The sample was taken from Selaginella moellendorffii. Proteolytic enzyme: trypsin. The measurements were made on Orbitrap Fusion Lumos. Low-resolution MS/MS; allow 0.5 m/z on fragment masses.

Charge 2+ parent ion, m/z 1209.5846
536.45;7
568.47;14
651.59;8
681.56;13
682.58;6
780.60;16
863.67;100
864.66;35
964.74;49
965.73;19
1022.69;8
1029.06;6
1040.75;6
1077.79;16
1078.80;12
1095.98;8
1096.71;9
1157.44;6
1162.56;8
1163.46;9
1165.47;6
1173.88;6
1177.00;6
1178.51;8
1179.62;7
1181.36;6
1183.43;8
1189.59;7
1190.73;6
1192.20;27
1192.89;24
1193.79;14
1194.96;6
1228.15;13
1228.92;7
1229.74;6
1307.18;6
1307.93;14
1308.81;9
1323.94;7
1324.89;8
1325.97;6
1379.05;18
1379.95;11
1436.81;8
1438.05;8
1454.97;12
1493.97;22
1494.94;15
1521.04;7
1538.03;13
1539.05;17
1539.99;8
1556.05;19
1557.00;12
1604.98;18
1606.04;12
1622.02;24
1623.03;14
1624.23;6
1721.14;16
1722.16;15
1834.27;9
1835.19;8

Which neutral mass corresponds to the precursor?
The calculation (m/z − 1.00728) × 2 returns 2417.155 Da.

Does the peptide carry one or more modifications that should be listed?
Negative.

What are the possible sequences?
QVGGGWLVQDADDLTPDDITFR
How sure: 0.99

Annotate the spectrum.
536.45 y4 | 568.47 b6-NH3 | 651.59 y5 | 681.56 b7-NH3 | 682.58 b7-NH3 isotope | 780.60 b8-NH3 | 863.67 y7 | 864.66 y7 isotope | 964.74 y8 | 965.73 y8 isotope | 1022.69 b10-H2O | 1040.75 b10 | 1077.79 y9 | 1078.80 y9 isotope | 1192.89 y10 | 1193.79 y10 isotope | 1307.93 y11 | 1308.81 y11 isotope | 1323.94 b13-H2O | 1324.89 b13-NH3 | 1325.97 b13-NH3 isotope | 1379.05 y12 | 1379.95 y12 isotope | 1454.97 b14 | 1493.97 y13 | 1494.94 y13 isotope | 1538.03 b15-H2O | 1539.05 b15-NH3 | 1539.99 b15-NH3 isotope | 1556.05 b15 | 1557.00 b15 isotope | 1604.98 y14-NH3 | 1606.04 y14-NH3 isotope | 1622.02 y14 | 1623.03 y14 isotope | 1721.14 y15 | 1722.16 y15 isotope | 1834.27 y16 | 1835.19 y16 isotope

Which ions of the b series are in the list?
b10, b14 and b15.